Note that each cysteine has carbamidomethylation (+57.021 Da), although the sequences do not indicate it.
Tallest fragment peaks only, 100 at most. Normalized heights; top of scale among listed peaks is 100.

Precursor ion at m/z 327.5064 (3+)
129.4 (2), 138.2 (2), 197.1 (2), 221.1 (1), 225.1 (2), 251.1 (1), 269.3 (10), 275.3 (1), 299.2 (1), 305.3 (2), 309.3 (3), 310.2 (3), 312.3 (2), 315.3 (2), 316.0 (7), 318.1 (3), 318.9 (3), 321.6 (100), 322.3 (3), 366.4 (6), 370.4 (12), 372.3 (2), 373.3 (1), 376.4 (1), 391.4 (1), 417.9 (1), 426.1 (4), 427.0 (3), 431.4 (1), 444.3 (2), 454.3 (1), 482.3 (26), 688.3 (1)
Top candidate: QLSDFDKK
Estimated confidence: 99%
Modified residues: none; Theoretical neutral mass: 979.4975 Da; Error: -0.1 ppm; Explained intensity: 61%; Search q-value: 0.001; Protein match: Valacyclovir hydrolase (CGI_10026309, K1PJE1); Taxon: Magallana gigas
Peak labels: [(321.6, "precursor-H2O 3+"), (370.4, "y6 2+"), (269.3, "y4 2+"), (426.1, "b4-H2O"), (225.1, "b2-NH3"), (138.2, "y2 2+")]

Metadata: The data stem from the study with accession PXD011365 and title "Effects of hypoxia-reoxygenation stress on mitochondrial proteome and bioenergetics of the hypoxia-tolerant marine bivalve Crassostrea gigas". The sample analysed here came from Magallana gigas. The sample: material: gill mitochondria; extract: phosphoprotein-enriched mitochondrial proteins. Protein cleavage by trypsin. Ions fragmented via CID. The fragment scans are low resolution (about ±0.5 m/z).